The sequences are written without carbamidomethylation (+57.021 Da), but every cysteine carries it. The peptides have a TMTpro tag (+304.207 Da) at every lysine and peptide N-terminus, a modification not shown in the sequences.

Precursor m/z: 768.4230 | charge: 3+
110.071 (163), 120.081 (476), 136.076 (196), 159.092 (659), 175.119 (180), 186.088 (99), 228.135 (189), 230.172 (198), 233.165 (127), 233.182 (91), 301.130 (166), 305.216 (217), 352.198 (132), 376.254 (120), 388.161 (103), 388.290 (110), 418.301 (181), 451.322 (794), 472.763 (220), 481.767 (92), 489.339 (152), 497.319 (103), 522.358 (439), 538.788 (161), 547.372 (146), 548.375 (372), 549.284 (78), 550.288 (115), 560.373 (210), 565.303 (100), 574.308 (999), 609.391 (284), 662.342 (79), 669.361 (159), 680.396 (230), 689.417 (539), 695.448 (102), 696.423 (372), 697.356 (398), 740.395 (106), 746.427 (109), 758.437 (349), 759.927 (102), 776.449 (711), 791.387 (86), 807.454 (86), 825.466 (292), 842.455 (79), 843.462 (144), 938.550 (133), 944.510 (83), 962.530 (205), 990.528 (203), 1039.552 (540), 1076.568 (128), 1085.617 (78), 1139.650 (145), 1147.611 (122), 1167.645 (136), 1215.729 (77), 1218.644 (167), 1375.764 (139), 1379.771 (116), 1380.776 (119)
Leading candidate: ALAESWNAAFLESSAK
Reliability: 99%
PTMs: only the fixed ones
Protein match: GTP-binding protein Rheb (RHEB, Q15382)
Position in protein: 136-151
Organism: Homo sapiens
Residues whose order the peaks leave open: none
Annotation:
immonium F: 120.081
immonium W: 159.092
internal-NA: 186.088
internal-WN: 301.130
cleaved tag: 305.216
b(1): 376.254
internal-SWN: 388.161
y(1): 451.322
b(2): 489.339
y(2): 522.358
b(3): 560.373
y(3): 609.391
b(4): 689.417
y(4): 696.423
b(5)-H2O: 758.437
b(5): 776.449
y(5)-H2O: 807.454
y(5): 825.466
y(6): 938.550
b(6)-H2O: 944.510
b(6): 962.530
b(7): 1076.568
y(7): 1085.617
b(8): 1147.611
b(9): 1218.644

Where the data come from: Sampled organism(s): Homo sapiens. Conditions of this sample: material: cells. For digestion, trypsin was used. Fragmented by HCD.